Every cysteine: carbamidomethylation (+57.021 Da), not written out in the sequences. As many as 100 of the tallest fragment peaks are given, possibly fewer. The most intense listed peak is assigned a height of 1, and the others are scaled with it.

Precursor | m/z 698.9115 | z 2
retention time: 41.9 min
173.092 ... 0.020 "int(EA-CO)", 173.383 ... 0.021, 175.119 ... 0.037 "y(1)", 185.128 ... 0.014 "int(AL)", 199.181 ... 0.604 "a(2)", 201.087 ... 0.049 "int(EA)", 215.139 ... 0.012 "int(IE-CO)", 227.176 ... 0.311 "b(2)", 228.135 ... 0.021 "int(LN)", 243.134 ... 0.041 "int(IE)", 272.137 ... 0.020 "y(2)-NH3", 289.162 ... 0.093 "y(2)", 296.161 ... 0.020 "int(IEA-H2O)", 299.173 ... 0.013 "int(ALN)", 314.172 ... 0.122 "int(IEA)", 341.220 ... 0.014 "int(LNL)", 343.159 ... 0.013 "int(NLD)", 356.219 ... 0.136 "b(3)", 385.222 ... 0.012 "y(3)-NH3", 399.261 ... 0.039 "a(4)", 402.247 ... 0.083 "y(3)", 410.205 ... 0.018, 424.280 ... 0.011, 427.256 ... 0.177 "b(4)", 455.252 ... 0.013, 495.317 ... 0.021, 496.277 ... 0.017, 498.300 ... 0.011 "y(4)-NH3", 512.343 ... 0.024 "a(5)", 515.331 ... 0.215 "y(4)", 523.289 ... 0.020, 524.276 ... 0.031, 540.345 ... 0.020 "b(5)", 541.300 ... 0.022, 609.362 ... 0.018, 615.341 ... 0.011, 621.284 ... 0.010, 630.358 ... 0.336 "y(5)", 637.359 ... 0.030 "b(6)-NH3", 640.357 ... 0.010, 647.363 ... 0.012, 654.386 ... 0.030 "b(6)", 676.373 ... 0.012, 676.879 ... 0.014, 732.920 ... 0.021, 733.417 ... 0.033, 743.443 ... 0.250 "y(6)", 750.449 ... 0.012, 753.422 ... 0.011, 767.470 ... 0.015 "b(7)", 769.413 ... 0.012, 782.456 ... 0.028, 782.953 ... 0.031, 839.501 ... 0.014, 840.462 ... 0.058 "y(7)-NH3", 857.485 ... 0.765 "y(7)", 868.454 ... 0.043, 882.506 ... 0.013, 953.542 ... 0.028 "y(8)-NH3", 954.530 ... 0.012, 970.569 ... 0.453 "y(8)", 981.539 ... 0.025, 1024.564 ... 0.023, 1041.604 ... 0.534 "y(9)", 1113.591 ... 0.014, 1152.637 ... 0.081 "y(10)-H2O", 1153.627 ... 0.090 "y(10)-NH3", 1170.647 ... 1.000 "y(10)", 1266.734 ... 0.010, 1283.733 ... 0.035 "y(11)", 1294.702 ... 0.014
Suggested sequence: LIEALNLDLINR
Assignment confidence: 0.99
Modified residues: none | Elemental formula: C62H109N17O19 | Calculated mass: 1395.8086 Da | Protein match: cAMP receptor protein (crp, A0A0D8FV56) | Location: 152-163 | Protein's organism: Ferrimicrobium acidiphilum | Measured neutral mass: 1395.808 Da

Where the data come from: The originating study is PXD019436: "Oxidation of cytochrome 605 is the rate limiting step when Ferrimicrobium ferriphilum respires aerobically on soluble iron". Sampled organism(s): Ferrimicrobium acidiphilum DSM 19497. The sample: strain: DSM 19497; material: cells. Proteolysis was carried out with trypsin. Run on Orbitrap Fusion, fragmented with HCD.